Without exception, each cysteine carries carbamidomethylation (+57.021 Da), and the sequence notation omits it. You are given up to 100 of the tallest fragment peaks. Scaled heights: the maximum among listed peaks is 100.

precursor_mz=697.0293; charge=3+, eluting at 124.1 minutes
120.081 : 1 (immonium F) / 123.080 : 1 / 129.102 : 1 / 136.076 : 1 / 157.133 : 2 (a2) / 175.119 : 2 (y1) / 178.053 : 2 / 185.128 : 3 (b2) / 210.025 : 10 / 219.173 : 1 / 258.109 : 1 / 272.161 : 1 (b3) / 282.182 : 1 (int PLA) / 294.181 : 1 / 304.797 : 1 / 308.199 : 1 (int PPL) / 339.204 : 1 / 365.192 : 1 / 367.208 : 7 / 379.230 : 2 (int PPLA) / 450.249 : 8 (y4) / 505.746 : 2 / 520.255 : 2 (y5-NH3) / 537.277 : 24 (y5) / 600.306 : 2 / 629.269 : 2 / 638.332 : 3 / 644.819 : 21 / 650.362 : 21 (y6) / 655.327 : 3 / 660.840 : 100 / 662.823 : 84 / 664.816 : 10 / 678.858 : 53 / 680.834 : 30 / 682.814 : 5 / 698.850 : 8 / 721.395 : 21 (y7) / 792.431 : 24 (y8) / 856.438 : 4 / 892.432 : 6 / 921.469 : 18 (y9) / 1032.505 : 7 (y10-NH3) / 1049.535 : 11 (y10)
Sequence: AISPPLAAM[+15.9949]TAQEAALSGAFR
Probability: 0.99
Modified residues: oxidation on M9 | Formula: C91H149N25O29S | Precursor mass error: -0.6 ppm | Intensity explained: 29% | Bond coverage: 10 of 20 | From protein: ABC transporter domain-containing protein (CHLRE_15g637761v5, A0A2K3CWL4) | Neutral mass: 2088.066 Da | Order not fixed by the main ion series: A1-I2, P4-A11, G18-F20

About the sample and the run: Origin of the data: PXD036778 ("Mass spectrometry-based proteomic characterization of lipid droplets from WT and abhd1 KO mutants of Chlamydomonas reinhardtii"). The biological source of the sample is Chlamydomonas reinhardtii. Sample conditions: material: isolated lipid droplets; treatment: nitrogen starvation; genotype: wild type. The digest was prepared with trypsin. MS instrument: Q Exactive HF.